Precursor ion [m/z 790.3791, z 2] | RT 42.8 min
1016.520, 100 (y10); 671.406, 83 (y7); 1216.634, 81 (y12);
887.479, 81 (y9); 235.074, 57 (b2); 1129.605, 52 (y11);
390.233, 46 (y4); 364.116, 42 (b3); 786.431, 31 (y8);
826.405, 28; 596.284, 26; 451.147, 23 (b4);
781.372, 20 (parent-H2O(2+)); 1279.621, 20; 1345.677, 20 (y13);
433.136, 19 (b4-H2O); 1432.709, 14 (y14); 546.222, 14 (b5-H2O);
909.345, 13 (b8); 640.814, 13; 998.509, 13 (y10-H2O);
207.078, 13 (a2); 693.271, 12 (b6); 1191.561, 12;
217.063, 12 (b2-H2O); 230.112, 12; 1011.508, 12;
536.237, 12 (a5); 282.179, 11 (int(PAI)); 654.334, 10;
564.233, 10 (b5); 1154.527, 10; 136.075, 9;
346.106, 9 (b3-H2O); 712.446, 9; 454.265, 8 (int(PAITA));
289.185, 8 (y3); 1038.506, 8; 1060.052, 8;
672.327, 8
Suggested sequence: M(+15.99)SESLETDPAITAAK (confidence 99%)
Formula: C65H110N16O27S
Theoretical neutral mass: 1578.7447 Da
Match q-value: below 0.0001
From protein: Ras-related protein Rab-3C (RAB3C, Q96E17)
Residues: 195-209
Taxon: Homo sapiens
Order taken from the database: P9-I11, A13-K15

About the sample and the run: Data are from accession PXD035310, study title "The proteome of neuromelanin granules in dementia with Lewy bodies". The sample was sourced from Homo sapiens. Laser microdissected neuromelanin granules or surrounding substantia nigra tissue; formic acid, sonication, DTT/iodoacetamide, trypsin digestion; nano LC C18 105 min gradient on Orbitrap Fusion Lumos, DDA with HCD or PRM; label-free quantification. Digestion: trypsin. Precursors were fragmented using HCD; instrument: Orbitrap Fusion Lumos.